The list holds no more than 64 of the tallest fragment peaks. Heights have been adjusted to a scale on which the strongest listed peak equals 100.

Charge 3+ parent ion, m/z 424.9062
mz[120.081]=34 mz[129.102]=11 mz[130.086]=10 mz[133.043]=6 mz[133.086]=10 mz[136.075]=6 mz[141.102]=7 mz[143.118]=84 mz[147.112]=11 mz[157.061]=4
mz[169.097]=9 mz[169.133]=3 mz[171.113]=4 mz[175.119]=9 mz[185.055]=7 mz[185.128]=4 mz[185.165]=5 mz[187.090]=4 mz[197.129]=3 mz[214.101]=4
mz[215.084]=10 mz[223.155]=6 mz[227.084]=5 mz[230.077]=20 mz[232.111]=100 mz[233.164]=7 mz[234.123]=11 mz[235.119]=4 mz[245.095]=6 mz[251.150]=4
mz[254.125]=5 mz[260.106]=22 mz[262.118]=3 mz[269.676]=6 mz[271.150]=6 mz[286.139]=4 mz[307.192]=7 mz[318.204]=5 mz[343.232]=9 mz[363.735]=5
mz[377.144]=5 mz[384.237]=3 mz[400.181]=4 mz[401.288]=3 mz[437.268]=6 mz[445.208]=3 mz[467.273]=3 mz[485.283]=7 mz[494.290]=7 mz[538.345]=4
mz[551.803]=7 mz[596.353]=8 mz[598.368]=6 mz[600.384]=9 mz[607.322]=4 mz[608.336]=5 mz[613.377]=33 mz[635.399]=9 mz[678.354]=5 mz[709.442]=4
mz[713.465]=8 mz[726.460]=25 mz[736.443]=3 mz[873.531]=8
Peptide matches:
1) (cam)-LDNFINRPVK | 0.85
2) something else | 0.15
Molecular formula: C57H93N17O16; Calculated mass: 1271.6986 Da; Bonds covered: 7 of 9; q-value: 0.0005; Organism: Escherichia coli; Neutral mass: 1271.697 Da
Peak assignments:
mz,ion
120.081,immonium F
129.102,y1-H2O
130.086,y1-NH3
143.118,a1
147.112,y1
169.133,internal PV-CO
171.113,b1
197.129,internal PV
230.077,internal DN
234.123,internal NF-CO
262.118,internal NF
271.150,internal NR
286.139,b2
307.192,y5^2
343.232,y3
363.735,y6^2
377.144,internal DNF
384.237,internal INR
400.181,b3
437.268,y7^2
467.273,internal NRPV
494.290,y8^2
551.803,y9^2
596.353,y5-NH3
613.377,y5
726.460,y6
873.531,y7

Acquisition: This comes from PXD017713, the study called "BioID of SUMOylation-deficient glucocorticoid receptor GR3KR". The origin of the sample is Homo sapiens. Recorded for this sample: strain: Flp-In 293 T-REx; material: cells; genotype: BirA*-GR3KR SUMOylation-deficient glucocorticoid receptor (K277,293,703R), tetracycline-inducible; treatment: dexamethasone; time: 6 h; extract: Strep-Tactin biotin pull-down. Protease for the digest: trypsin. Acquisition: HCD on LTQ Orbitrap Elite.